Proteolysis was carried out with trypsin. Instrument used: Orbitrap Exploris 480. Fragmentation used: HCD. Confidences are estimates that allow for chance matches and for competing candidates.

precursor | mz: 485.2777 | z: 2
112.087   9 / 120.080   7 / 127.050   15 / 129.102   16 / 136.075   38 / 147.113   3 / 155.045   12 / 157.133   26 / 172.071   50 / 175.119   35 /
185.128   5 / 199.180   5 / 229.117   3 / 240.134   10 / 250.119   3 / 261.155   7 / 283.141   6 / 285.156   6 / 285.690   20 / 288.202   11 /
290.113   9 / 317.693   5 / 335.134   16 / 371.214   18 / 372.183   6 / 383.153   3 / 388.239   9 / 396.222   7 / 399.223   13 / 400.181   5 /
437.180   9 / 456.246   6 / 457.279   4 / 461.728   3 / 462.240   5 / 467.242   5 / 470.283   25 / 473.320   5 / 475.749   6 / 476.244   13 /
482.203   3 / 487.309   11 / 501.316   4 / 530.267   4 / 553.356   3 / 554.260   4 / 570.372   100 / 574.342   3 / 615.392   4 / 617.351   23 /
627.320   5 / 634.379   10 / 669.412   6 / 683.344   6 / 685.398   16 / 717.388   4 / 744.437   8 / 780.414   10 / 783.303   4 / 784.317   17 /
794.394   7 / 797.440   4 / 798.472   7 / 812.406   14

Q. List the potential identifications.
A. GNLDPGKLR
How sure: 99%

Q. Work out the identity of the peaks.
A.
175.119  y1
288.202  y2
473.320  y4
570.372  y5
285.690  y5^2+
685.398  y6
172.071  b2
285.156  b3
400.181  b4
554.260  b6
155.045  b2-NH3
383.153  b4-NH3
112.087  imm(R-NH3)
Likely interfering peptide: GNYFVGRR, 2+, precursor 484.76. Ions: b3 335.134, y3 388.239, b4 482.203, y4 487.309, y5 634.379, b7 794.394, y6 797.440